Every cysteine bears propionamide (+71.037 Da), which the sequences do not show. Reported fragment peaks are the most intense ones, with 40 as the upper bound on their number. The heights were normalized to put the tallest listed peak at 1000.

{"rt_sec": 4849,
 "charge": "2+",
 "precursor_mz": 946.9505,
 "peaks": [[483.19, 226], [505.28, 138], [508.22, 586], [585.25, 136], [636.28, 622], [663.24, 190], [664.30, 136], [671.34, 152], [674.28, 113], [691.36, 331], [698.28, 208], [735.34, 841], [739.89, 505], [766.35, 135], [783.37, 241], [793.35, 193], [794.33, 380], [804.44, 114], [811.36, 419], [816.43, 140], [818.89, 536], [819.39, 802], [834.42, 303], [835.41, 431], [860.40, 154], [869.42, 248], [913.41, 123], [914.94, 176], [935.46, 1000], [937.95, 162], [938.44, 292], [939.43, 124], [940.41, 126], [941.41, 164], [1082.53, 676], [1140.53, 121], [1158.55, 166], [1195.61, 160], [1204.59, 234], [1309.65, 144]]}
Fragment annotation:
483.19,b4+
508.22,y4+
636.28,y5+
671.34,y6-CH4SO+
698.28,b6+
735.34,y6+
793.35,b7-H2O+
794.33,b7-NH3+
811.36,b7+
834.42,y7+
914.94,prec-CH4SO++
935.46,y8+
937.95,prec-H2O++
938.44,prec-NH3++
940.41,b8-H2O+
941.41,b8-NH3+
1082.53,y9+
1140.53,b10-H2O+
1158.55,b10+
1195.61,y10+
1309.65,y11+
Proposed peptide: FGYDTNLFTVVQGEM(ox)R (99%)
Theoretical neutral mass: 1891.8774 Da
Bonds covered: 9 of 15
Protein: Centrosomal protein of 170 kDa (CEP170, Q5SW79)
Taxon: Homo sapiens

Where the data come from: The sample was obtained from Homo sapiens. Sample conditions: material: cerebral cortex; clinical group: chronic traumatic encephalopathy; extract: sarkosyl-insoluble fraction. The digesting enzyme was trypsin. Instrument: timsTOF Pro.